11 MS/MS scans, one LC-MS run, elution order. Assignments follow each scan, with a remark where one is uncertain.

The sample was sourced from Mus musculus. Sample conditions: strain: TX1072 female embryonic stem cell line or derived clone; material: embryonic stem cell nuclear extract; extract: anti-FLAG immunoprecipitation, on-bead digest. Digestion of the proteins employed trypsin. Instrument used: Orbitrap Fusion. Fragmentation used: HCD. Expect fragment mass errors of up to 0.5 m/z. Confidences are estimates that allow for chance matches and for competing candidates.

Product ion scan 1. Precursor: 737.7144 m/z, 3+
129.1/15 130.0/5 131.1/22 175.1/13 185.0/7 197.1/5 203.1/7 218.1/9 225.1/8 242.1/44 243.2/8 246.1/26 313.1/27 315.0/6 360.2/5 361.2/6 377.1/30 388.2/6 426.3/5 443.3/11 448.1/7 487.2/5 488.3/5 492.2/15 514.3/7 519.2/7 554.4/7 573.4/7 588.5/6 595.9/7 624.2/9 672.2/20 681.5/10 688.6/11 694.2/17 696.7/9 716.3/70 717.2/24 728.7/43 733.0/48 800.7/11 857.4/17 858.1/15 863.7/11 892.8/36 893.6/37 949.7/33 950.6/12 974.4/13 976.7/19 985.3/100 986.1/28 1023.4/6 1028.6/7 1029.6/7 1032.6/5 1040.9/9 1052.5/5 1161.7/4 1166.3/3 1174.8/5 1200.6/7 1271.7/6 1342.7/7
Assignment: LQALANEQAATAHEVEKMQK isolated at M+1 - firm
Cleavages seen: 10 of 19
Identified fragments: {"1028.6": "y8", "1200.6": "y10", "1271.7": "y11", "1342.7": "y12", "672.2": "y12(2+)", "800.7": "y14(2+)", "857.4": "y15(2+)", "892.8": "y16(2+)", "949.7": "y17(2+)", "985.3": "y18(2+)", "242.1": "b2", "313.1": "b3", "426.3": "b4", "1032.6": "b19(2+)", "688.6": "b19(3+)", "129.1": "y1-H2O", "388.2": "y3-H2O", "225.1": "b2-NH3", "716.3": "b14-H2O(2+) or b14-NH3(2+)"}

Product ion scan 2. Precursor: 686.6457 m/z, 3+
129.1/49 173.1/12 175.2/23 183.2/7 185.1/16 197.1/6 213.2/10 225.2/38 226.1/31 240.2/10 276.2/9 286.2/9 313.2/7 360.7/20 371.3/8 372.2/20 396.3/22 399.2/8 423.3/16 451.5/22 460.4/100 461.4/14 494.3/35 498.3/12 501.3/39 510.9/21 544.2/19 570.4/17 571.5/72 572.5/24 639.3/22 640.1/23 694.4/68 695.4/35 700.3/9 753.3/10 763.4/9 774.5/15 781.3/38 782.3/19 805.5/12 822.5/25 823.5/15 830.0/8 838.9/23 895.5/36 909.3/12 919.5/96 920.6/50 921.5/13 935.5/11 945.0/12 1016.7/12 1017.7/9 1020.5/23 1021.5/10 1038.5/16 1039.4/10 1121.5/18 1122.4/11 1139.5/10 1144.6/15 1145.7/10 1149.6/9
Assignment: SHFEC(+47.98)EKETPQSLAFTR - good
Cleavages seen: 13 of 16
Identified fragments: {"175.2": "y1", "276.2": "y2", "423.3": "y3", "494.3": "y4", "694.4": "y6", "822.5": "y7", "919.5": "y8", "460.4": "y8(2+)", "1149.6": "y10", "639.3": "y11(2+)", "225.2": "b2", "372.2": "b3", "501.3": "b4", "781.3": "b6", "909.3": "b7", "1038.5": "b8", "1139.5": "b9", "570.4": "b9(2+)", "805.5": "y7-NH3", "763.4": "b6-H2O", "1121.5": "b9-H2O", "197.1": "a2", "753.3": "a6", "510.9": "y9(2+) or b8-H2O(2+)", "1020.5": "b8-H2O or y9", "695.4": "y6 13C", "782.3": "b6 13C", "823.5": "y7 13C", "920.6": "y8 13C", "1039.4": "b8 13C", "1122.4": "b9-H2O 13C"}

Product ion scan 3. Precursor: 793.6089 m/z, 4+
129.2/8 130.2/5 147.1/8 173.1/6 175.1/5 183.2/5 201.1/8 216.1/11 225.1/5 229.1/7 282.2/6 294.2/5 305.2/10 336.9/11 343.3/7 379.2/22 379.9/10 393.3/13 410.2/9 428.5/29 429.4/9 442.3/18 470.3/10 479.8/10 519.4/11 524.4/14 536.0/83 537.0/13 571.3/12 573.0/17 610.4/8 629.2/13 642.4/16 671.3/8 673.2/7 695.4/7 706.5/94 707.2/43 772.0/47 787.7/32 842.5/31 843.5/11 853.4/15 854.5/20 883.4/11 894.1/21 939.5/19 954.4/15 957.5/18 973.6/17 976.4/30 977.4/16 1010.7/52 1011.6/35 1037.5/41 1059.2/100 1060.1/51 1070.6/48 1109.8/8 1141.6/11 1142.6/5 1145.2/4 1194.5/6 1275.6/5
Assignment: SPHS(+79.97)PSPIATPPSQSSSCSDAPMLSTVHSAK - tentative / S(+79.97)PHSPSPIATPPSQSSSCSDAPMLSTVHSAK - speculative / SPHSPS(+79.97)PIATPPSQSSSCSDAPMLSTVHSAK - speculative
The fragments leave the site open.
Identified fragments for the first candidate: {"147.1": "y1", "305.2": "y3", "442.3": "y4", "642.4": "y6", "842.5": "y8", "973.6": "y9", "1070.6": "y10", "536.0": "y10(2+)", "1141.6": "y11", "571.3": "y11(2+)", "1010.7": "y20(2+)", "1059.2": "y21(2+)", "706.5": "y21(3+)", "1109.8": "y22(2+)", "1145.2": "y23(2+)", "673.2": "b6", "883.4": "b8", "954.4": "b9", "129.2": "y1-H2O", "201.1": "y2-NH3", "524.4": "y5-NH3", "336.9": "b7-H3PO4(2+)", "393.3": "b8-H3PO4(2+)", "957.5": "b10-H3PO4", "1037.5": "b10-H2O", "294.2": "a3", "854.5": "y17(2+) or b17-H2O(2+)", "843.5": "y8 13C", "1142.6": "y11 13C"}

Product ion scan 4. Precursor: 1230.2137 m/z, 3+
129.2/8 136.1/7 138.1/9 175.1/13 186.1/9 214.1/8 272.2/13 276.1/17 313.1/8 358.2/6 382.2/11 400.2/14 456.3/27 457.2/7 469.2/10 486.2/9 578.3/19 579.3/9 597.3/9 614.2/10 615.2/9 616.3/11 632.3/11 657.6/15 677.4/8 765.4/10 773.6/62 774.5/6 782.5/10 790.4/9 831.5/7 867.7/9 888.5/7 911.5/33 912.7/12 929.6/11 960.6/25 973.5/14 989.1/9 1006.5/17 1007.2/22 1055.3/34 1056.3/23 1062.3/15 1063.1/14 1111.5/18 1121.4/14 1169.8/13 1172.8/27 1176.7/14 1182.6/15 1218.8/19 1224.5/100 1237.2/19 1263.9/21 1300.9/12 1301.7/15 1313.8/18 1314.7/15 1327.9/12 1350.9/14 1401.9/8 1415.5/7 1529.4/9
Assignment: YSNFSSNSFQSSRPSPGPSGSPSYASSFSSPQDTR isolated at M+1 - good / QGSGSSQPMEVQEGYGFGSDDPYSSAEPHVSGMKR - speculative
Cleavages seen: 12 of 34
Identified fragments for the first candidate: {"175.1": "y1", "276.1": "y2", "616.3": "y5", "790.4": "y7", "469.2": "y8(2+)", "1111.5": "y10", "1182.6": "y11", "1529.4": "y14", "765.4": "y14(2+)", "929.6": "y18(2+)", "1176.7": "y23(2+)", "1263.9": "y25(2+)", "1327.9": "y26(2+)", "1415.5": "y13-NH3"}

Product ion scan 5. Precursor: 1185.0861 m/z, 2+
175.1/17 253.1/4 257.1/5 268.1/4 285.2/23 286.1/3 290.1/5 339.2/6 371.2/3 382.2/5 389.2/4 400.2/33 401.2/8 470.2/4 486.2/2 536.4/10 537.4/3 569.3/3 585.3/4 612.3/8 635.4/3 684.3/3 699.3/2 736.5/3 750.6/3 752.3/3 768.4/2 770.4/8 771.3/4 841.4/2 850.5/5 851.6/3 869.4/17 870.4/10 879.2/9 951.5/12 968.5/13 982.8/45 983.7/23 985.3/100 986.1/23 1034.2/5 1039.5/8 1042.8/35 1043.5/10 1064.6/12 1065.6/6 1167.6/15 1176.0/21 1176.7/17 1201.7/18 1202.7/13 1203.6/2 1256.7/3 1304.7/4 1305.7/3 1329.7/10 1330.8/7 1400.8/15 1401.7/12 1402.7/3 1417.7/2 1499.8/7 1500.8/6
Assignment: FHDPDSAVVAQHLTNTVFVDR isolated at M+1 - good
Cleavages seen: 18 of 20
Identified fragments: {"175.1": "y1", "290.1": "y2", "389.2": "y3", "536.4": "y4", "635.4": "y5", "736.5": "y6", "850.5": "y7", "951.5": "y8", "1064.6": "y9", "1201.7": "y10", "1329.7": "y11", "1400.8": "y12", "1499.8": "y13", "750.6": "y13(2+)", "879.2": "y16(2+)", "985.3": "y18(2+)", "1042.8": "y19(2+)", "285.2": "b2", "400.2": "b3", "612.3": "b5", "699.3": "b6", "770.4": "b7", "869.4": "b8", "968.5": "b9", "1039.5": "b10", "1167.6": "b11", "1304.7": "b12", "1417.7": "b13", "371.2": "y3-H2O", "268.1": "b2-NH3", "382.2": "b3-H2O", "752.3": "b7-H2O", "257.1": "a2", "841.4": "a8", "401.2": "b3 13C", "537.4": "y4 13C", "771.3": "b7 13C", "851.6": "y7 13C", "870.4": "b8 13C", "1065.6": "y9 13C", "1202.7": "y10 13C", "1305.7": "b12 13C", "1330.8": "y11 13C", "1401.7": "y12 13C"}

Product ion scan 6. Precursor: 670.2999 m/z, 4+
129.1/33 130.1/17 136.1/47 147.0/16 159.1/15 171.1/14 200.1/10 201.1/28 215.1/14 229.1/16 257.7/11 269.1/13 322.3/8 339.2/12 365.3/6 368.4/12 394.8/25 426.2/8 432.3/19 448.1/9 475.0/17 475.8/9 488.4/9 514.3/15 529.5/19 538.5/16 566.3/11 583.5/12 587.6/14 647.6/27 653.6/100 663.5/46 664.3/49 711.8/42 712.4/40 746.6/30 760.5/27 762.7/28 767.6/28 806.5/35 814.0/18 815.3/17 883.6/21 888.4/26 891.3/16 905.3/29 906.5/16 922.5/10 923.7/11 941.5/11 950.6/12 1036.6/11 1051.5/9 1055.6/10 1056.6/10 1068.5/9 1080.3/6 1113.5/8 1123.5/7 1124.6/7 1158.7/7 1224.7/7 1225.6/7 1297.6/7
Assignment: MHYPMVEYCTPTTSGEDVRDFAK isolated at M+1 - firm
Cleavages seen: 12 of 22
Identified fragments: {"147.0": "y1", "365.3": "y3", "368.4": "y6(2+)", "1036.6": "y9", "1224.7": "y11", "663.5": "y12(2+)", "711.8": "y13(2+)", "762.7": "y14(2+)", "814.0": "y15(2+)", "269.1": "b2", "432.3": "b3", "888.4": "b7", "1051.5": "b8", "129.1": "y1-H2O", "200.1": "y2-H2O", "201.1": "y2-NH3", "136.1": "Y immonium"}

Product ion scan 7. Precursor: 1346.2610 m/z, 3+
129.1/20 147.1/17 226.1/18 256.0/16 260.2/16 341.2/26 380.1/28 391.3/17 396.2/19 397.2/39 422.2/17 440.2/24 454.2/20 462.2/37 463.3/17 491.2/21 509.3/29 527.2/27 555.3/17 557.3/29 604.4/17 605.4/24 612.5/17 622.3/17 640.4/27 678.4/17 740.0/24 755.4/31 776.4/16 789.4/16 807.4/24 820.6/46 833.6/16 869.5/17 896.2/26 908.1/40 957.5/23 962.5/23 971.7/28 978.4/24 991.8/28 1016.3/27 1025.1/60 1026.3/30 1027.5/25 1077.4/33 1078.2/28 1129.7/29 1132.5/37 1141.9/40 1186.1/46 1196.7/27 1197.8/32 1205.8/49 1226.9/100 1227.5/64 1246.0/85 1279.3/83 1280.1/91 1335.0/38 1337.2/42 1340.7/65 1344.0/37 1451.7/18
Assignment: LSTGPALDSEYSEEFQEDDTQSEKEQDAVETDAMIK isolated at M+1 - tentative / LSTGPALDSEYSEEFQEDDTQSEKEQ(+0.98)DAVETDAMIK - speculative / LSTGPALDSEYSEEFQEDDTQ(+0.98)SEKEQDAVETDAMIK - speculative
Identified fragments for the first candidate: {"147.1": "y1", "260.2": "y2", "391.3": "y3", "462.2": "y4", "678.4": "y6", "807.4": "y7", "1077.4": "y19(2+)", "1141.9": "y20(2+)", "1205.8": "y21(2+)", "1279.3": "y22(2+)", "896.2": "y23(3+)", "1451.7": "y25(2+)", "1226.9": "y32(3+)", "527.2": "b6", "640.4": "b7", "755.4": "b8", "971.7": "b10", "1280.1": "b23(2+)", "129.1": "y1-H2O", "789.4": "y7-H2O", "1196.7": "y21-H2O(2+)", "341.2": "b4-H2O", "509.3": "b6-H2O", "622.3": "b7-H2O", "1344.0": "y23(2+) or b24(2+)"}

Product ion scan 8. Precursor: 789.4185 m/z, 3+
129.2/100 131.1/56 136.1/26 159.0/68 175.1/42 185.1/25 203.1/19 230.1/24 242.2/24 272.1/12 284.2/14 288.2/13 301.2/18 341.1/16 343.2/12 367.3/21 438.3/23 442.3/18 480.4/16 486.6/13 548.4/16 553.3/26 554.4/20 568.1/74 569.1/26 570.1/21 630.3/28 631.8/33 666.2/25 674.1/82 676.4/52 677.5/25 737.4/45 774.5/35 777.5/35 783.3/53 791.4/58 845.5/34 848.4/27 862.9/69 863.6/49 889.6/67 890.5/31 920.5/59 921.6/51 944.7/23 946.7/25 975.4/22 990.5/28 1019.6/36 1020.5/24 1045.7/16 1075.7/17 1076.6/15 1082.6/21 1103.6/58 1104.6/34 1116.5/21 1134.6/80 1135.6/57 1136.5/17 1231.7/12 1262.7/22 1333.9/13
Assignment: DSSSTGRVVTLKDVEDGAFLLR isolated at M+1 - firm
Cleavages seen: 12 of 21
Identified fragments: {"175.1": "y1", "288.2": "y2", "548.4": "y4", "676.4": "y6", "791.4": "y7", "920.5": "y8", "1019.6": "y9", "1134.6": "y10", "1262.7": "y11", "631.8": "y11(2+)", "944.7": "y17(2+)", "630.3": "y17(3+)", "1082.6": "y20(2+)", "203.1": "b2", "990.5": "b10", "1103.6": "b11", "1231.7": "b12", "674.1": "b13(2+)", "845.5": "b16(2+)", "185.1": "b2-H2O", "272.1": "b3-H2O", "1116.5": "y10-H2O or y21-H2O(2+)", "783.3": "precursor-H2O(3+)", "677.5": "y6 13C", "1020.5": "y9 13C", "1104.6": "b11 13C", "1135.6": "y10 13C"}

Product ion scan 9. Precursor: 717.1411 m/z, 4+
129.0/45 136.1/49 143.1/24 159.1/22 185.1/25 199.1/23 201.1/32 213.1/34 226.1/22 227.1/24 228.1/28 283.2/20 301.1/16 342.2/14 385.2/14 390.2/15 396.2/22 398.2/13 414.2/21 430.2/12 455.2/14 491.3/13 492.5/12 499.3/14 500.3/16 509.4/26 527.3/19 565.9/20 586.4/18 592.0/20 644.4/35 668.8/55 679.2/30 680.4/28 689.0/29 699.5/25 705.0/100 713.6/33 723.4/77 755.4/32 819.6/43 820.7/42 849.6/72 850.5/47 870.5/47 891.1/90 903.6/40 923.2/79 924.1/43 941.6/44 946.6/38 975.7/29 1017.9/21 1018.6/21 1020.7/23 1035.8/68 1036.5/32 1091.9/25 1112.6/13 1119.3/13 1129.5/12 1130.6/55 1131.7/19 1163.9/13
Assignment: AAGTLLNGPPQFSTTPEIKAPEPLSSLK isolated at M+1 - firm
Cleavages seen: 15 of 27
Identified fragments: {"644.4": "y6", "870.5": "y8", "941.6": "y9", "592.0": "y11(2+)", "705.0": "y13(2+)", "755.4": "y14(2+)", "849.6": "y16(2+)", "923.2": "y17(2+)", "1035.8": "y19(2+)", "723.4": "y20(3+)", "1112.6": "y21(2+)", "143.1": "b2", "301.1": "b4", "414.2": "b5", "527.3": "b6", "1020.7": "b11", "129.0": "y1-H2O", "283.2": "b4-H2O", "396.2": "b5-H2O", "509.4": "b6-H2O"}

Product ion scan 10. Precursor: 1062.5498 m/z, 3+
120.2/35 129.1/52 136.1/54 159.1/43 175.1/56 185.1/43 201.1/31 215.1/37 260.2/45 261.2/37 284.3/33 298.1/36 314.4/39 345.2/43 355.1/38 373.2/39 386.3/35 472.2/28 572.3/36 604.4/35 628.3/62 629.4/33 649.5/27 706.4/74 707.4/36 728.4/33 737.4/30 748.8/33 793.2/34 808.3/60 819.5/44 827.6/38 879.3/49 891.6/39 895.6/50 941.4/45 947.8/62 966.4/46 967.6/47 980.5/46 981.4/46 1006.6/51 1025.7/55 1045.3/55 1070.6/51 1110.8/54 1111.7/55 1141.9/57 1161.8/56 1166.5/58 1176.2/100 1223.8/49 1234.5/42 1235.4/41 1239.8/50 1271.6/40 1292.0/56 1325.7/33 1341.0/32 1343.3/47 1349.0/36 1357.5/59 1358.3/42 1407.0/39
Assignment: SGDIPVHLETMEPGAMYCVKAQALVKAIGR isolated at M+1 - tentative
Identified fragments: {"175.1": "y1", "345.2": "y3", "827.6": "y8", "1407.0": "y26(2+)", "260.2": "b3", "373.2": "b4", "706.4": "b7", "819.5": "b8", "966.4": "b18(2+)", "1271.6": "b24(2+)", "947.8": "b27(3+)", "136.1": "Y immonium", "707.4": "b7 13C"}

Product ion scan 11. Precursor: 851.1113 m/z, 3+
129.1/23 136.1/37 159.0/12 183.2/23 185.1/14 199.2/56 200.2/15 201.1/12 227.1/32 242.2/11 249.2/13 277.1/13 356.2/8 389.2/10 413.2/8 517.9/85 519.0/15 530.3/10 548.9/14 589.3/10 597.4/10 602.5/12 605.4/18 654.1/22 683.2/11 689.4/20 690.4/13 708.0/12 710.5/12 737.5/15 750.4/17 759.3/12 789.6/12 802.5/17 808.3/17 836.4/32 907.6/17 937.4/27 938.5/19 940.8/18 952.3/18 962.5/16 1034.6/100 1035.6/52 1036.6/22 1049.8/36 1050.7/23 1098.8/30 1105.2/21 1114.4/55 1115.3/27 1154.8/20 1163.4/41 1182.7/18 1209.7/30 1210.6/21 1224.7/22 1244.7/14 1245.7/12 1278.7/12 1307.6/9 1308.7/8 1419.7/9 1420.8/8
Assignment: LLEGEESRIS(+79.97)LPLPTFSSLNLR - tentative / LLEGEES(+79.97)RISLPLPTFSSLNLR - tentative
The fragments leave the site open.
Identified fragments for the first candidate: {"602.5": "y5", "689.4": "y6", "836.4": "y7", "937.4": "y8", "1034.6": "y9", "517.9": "y9(2+)", "1244.7": "y11", "1098.8": "y19(2+)", "1163.4": "y20(2+)", "227.1": "b2", "356.2": "b3", "413.2": "b4", "1307.6": "b11", "808.3": "b14(2+)", "1049.8": "y19-H3PO4(2+)", "1114.4": "y20-H3PO4(2+)", "548.9": "b10-H3PO4(2+)", "1209.7": "b11-H3PO4", "605.4": "b11-H3PO4(2+)", "1419.7": "b13-H3PO4", "710.5": "b13-H3PO4(2+)", "750.4": "b13-H2O(2+)", "199.2": "a2", "654.1": "b12-H3PO4(2+) or b11(2+)", "759.3": "b13(2+) or b14-H3PO4(2+)", "938.5": "y8 13C", "1035.6": "y9 13C", "1210.6": "b11-H3PO4 13C", "1245.7": "y11 13C", "1308.7": "b11 13C", "1420.8": "b13-H3PO4 13C"}